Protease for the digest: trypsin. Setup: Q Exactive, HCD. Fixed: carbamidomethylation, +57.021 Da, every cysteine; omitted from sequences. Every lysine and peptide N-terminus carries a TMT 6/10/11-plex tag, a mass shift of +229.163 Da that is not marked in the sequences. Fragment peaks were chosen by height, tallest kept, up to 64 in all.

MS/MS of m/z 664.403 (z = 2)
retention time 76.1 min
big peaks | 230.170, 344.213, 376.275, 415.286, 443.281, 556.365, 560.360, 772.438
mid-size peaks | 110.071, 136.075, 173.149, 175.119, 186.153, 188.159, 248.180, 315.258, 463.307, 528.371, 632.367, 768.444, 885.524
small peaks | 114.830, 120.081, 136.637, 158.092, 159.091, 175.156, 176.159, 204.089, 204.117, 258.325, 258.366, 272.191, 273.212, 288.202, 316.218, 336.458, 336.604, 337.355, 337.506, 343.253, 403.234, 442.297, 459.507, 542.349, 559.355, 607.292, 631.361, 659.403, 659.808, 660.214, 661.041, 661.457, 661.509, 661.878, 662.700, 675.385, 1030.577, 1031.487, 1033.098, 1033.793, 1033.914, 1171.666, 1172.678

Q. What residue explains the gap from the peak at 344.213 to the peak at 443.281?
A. The gap is 99.068, which matches valine (V), residue mass 99.068.

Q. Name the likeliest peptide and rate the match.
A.
#1 NVIPDPSK: 99%

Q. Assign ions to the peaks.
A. 560.360 = y3, 230.170 = intact tag, 443.281 = b2, 344.213 = b1, 556.365 = b3, 376.275 = y1, 772.438 = y5, 415.286 = a2, 768.444 = b5, 528.371 = a3, 463.307 = y2, 885.524 = y6, 316.218 = a1, 542.349 = y3-H2O, 675.385 = y4